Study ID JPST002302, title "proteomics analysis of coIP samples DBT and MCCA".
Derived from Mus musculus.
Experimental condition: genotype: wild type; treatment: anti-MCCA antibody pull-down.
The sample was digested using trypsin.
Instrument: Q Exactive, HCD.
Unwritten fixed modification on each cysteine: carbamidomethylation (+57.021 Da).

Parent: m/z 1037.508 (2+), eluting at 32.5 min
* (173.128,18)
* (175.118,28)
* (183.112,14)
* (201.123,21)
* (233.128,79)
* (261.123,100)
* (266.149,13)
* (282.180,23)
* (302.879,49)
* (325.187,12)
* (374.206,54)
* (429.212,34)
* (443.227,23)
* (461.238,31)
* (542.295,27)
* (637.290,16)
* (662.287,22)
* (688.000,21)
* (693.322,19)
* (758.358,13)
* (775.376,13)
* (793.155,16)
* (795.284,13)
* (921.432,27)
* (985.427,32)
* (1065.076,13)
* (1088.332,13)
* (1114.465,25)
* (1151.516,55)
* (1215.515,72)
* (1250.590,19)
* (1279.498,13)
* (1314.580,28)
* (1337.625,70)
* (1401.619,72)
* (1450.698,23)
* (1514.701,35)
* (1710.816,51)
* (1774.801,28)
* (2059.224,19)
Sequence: LSVPYLSVTEYEIM[+15.9949]EER
Confidence in the match: 99%
PTMs: oxidation on M14; Molecular formula: C92H144N20O32S; Theoretical neutral mass: 2072.9976 Da; Explained intensity: 62%; Cleavages seen: 10 of 16; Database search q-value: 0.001; Stretches of unproven order: L1-S2, P4-Y5, Y11-E12, I13-E16
Explained peaks: 173.128 (a2) | 175.118 (y1) | 183.112 (b2-H2O) | 201.123 (b2) | 282.180 (b3-H2O) | 374.206 (PYL internal) | 461.238 (PYLS internal) | 542.295 (b5-H2O) | 693.322 (y5) | 921.432 (y7-CH4SO) | 985.427 (y7) | 1114.465 (y8) | 1151.516 (y9-CH4SO) | 1215.515 (y9) | 1250.590 (y10-CH4SO) | 1314.580 (y10) | 1337.625 (y11-CH4SO) | 1401.619 (y11) | 1450.698 (y12-CH4SO) | 1514.701 (y12) | 1710.816 (y14-CH4SO) | 1774.801 (y14)